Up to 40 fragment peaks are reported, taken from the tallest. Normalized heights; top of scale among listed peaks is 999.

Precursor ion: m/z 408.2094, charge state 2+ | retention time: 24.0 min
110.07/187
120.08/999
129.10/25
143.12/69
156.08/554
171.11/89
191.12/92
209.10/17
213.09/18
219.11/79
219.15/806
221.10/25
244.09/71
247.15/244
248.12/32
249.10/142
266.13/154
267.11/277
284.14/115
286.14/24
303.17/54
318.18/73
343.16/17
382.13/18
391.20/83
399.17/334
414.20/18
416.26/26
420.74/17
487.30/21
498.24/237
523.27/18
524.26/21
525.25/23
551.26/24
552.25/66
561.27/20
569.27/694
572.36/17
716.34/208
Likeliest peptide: VFAVDQH
Reliability: confident, 99%
Modified residues: none | Calculated monoisotopic mass: 814.3974 Da | Precursor mass error: +8.4 ppm | Share of listed intensity explained: 90% | From protein: Putative methyltransferase NSUN7 (NSUN7, Q8NE18) | Location: 240-246 | Taxon: Homo sapiens
Fragment ions: [(110.07, "immonium H"), (120.08, "immonium F"), (143.12, "int AV-CO"), (156.08, "y1"), (171.11, "int AV"), (191.12, "int FA-CO"), (219.11, "int FA"), (219.15, "a2"), (244.09, "int DQ"), (247.15, "b2"), (266.13, "y2-H2O"), (267.11, "y2-NH3"), (284.14, "y2"), (286.14, "int AVD"), (318.18, "b3"), (343.16, "int VDQ"), (399.17, "y3"), (414.20, "int AVDQ"), (498.24, "y4"), (551.26, "y5-H2O"), (552.25, "y5-NH3"), (569.27, "y5"), (716.34, "y6")]

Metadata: The sample comes from Homo sapiens. The technique used to fragment the peptides was HCD.